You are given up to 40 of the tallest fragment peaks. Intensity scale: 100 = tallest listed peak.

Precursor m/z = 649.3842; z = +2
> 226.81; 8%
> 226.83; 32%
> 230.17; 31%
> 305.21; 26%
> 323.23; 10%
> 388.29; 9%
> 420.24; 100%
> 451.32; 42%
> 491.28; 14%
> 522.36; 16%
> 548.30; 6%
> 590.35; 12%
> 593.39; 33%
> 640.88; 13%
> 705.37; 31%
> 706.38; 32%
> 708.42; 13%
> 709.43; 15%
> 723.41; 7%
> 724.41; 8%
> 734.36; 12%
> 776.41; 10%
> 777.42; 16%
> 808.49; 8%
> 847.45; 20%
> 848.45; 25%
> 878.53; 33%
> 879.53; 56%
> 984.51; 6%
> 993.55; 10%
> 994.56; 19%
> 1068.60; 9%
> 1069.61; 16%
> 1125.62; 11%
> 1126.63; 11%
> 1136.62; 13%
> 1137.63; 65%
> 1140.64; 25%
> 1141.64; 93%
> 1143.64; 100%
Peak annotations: y1 at 451.32, y2 at 522.36, y3 at 593.39, y4 at 708.42, y6 at 878.53, b1 at 420.24, b2 at 491.28, b3 at 590.35, b4 at 705.37, b5 at 776.41, b6 at 847.45, whole tag at 305.21
Rank 1: [TMTpro]-N[Deamidated]AVDAAK[TMTpro] (99%)
Modified residues: a TMTpro tag on the N-terminus, deamidation on N1 and a TMTpro tag on K7
Formula: C44[13C]14H98N10[15N]4O18
Cleavages seen: 6 of 6
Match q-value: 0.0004

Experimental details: Digestion of the proteins employed trypsin. The peptides were measured on Orbitrap Fusion Lumos.